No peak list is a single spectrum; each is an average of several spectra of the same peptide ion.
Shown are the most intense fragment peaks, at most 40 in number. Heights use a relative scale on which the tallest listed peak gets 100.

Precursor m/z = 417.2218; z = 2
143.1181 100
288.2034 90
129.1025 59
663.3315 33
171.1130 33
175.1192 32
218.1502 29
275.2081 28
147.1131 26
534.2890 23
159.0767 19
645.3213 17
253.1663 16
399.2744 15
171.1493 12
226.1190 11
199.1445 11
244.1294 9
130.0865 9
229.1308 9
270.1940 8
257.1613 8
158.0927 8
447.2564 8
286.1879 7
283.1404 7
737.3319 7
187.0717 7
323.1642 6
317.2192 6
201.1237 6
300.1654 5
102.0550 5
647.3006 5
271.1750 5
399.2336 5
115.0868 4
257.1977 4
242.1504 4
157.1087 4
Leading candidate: AVESGDKK
Assignment confidence: confident
PTMs: none | Formula: C34H60N10O14 | Calculated monoisotopic mass: 832.4290 Da | Matched intensity: 52% | Cleavages seen: 5 of 7 | From protein: Small ribosomal subunit protein uS19 (rpsS, P0A7U3)
Fragment ions: 102.0550 = immonium E | 129.1025 = y1-H2O | 130.0865 = y1-NH3 | 143.1181 = a2 | 147.1131 = y1 | 171.1130 = b2 | 244.1294 = int. DK | 257.1977 = y2-H2O | 275.2081 = y2 | 323.1642 = y6-H2O^2 | 447.2564 = y4 | 534.2890 = y5 | 645.3213 = y6-H2O | 663.3315 = y6

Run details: Sampled organism(s): Escherichia coli. The experiment used HCD for fragmentation.